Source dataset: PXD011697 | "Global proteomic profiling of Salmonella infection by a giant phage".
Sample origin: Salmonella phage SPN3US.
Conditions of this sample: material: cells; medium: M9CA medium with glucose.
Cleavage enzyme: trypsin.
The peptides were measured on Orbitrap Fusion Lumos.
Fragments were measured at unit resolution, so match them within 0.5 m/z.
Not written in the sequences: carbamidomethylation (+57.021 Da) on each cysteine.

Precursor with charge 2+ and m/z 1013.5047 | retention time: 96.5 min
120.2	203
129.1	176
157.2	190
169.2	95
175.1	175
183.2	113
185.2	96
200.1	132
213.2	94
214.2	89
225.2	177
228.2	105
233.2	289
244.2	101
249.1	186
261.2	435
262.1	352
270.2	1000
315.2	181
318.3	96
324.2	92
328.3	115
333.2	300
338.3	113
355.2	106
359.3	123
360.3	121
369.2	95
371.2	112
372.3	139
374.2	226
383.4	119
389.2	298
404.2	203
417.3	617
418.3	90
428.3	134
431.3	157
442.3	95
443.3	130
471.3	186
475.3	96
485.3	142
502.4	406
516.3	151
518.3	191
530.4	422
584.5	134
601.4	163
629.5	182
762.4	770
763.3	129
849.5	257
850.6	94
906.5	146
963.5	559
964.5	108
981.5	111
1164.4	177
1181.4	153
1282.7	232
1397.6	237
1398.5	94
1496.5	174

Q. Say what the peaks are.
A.
  175.1 y1
  333.2 y3
  404.2 y4
  518.3 y5
  762.4 y7
  849.5 y8
  906.5 y9
  963.5 y10
  1181.4 y11
  1282.7 y12
  1397.6 y13
  270.2 b3
  417.3 b4
  530.4 b5
  629.5 b6
  244.2 y2-18
  315.2 y3-18
  129.1 a2
  389.2 a4
  502.4 a5
  601.4 a6
  157.2 b2 or y1-18
  120.2 F immonium
  418.3 b4 13C
  763.3 y7 13C
  850.6 y8 13C
  964.5 y10 13C
  1398.5 y13 13C

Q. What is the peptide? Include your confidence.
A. GVLFLVDTW(diox)GGSPFNAASR
Assignment confidence: 90%
Competing matches: none in contention

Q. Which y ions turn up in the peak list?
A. y1, y3, y4, y5, y7, y8, y9, y10, y11, y12 and y13.

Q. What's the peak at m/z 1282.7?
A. m/z 1282.7 is identified as y12, representing the last 12 residues (TWGGSPFNAASR), charge 1+.

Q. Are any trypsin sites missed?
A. No.

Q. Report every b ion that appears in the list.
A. b3, b4, b5 and b6.